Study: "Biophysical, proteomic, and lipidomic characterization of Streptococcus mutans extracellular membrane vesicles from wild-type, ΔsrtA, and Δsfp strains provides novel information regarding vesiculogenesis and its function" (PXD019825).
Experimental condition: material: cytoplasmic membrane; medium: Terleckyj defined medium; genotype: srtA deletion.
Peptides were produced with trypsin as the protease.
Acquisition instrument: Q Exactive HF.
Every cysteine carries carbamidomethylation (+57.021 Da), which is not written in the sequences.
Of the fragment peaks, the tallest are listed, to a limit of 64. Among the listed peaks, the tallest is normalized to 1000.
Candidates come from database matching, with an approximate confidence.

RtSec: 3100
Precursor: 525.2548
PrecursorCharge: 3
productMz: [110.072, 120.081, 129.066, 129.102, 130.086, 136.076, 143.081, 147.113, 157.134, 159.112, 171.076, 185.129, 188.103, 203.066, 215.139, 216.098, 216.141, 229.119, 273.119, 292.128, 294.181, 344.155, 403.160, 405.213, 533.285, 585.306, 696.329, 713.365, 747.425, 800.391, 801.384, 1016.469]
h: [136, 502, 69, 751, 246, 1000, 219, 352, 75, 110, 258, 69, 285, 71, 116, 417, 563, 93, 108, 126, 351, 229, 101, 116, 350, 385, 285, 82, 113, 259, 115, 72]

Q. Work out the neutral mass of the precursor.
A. The expression (m/z − 1.00728) × 3 evaluates to 1572.743 Da.

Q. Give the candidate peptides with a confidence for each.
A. NTGALTDTSQYQFK [confident]

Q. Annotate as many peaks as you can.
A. 120.08 (imm F), 129.07 (internal GA), 129.10 (y1-H2O), 130.09 (y1-NH3), 136.08 (imm Y), 147.11 (y1), 157.13 (internal AL-CO), 185.13 (internal AL), 188.10 (a2), 215.14 (internal LT), 216.10 (b2), 273.12 (b3), 292.13 (internal QY), 294.18 (y2), 344.16 (b4), 405.21 (y3-NH3), 585.31 (y4), 696.33 (y5-NH3), 713.37 (y5), 800.39 (y6), 1016.47 (y8)

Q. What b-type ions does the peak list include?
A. b2, b3 and b4.

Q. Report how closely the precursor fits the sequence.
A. Error in ppm: +0.4 (calculated m/z 525.2546).